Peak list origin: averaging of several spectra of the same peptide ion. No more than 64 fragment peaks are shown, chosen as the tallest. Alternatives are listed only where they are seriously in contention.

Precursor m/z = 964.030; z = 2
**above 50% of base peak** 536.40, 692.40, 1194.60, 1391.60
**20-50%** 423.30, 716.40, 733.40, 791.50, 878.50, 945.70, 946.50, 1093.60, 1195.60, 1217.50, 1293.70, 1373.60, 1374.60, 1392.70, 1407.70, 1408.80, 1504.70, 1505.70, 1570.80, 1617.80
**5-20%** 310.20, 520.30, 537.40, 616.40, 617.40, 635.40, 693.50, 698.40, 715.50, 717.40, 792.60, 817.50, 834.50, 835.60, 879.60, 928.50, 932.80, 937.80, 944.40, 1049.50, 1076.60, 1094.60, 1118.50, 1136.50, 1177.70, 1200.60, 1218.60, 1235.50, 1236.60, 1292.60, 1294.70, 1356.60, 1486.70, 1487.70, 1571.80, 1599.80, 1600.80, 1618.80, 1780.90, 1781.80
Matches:
1. TGVVYNVTQSSVGVLIYK 99%
Elemental formula: C88H143N21O27; Theoretical neutral mass: 1926.0462 Da; Backbone bonds with an ion: 13 of 17
Annotation: 310.20 y2; 423.30 y3; 520.30 b5; 536.40 y4; 537.40 y4 M+1; 616.40 b6-H2O; 617.40 y5-H2O; 635.40 y5; 692.40 y6; 693.50 y6 M+1; 716.40 b7-NH3; 717.40 b7-NH3 M+1; 733.40 b7; 791.50 y7; 792.60 y7 M+1; 817.50 b8-NH3; 834.50 b8; 878.50 y8; 879.60 y8 M+1; 944.40 b9-H2O; 1049.50 b10; 1076.60 y10-NH3; 1093.60 y10; 1094.60 y10 M+1; 1118.50 b11-H2O; 1136.50 b11; 1177.70 y11-NH3; 1194.60 y11; 1195.60 y11 M+1; 1217.50 b12-H2O; 1235.50 b12; 1236.60 b12 M+1; 1292.60 b13; 1293.70 y12; 1294.70 y12 M+1; 1373.60 b14-H2O; 1374.60 b14-H2O M+1; 1391.60 b14; 1392.70 b14 M+1; 1407.70 y13; 1408.80 y13 M+1; 1486.70 b15-H2O; 1504.70 b15; 1505.70 b15 M+1; 1570.80 y14; 1571.80 y14 M+1; 1599.80 b16-H2O; 1617.80 b16; 1618.80 b16 M+1; 1780.90 b17; 1781.80 b17 M+1

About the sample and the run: The biological material was derived from Schizosaccharomyces pombe. Fragmentation was carried out by CID. MS2 resolution: low (0.5 m/z tolerance).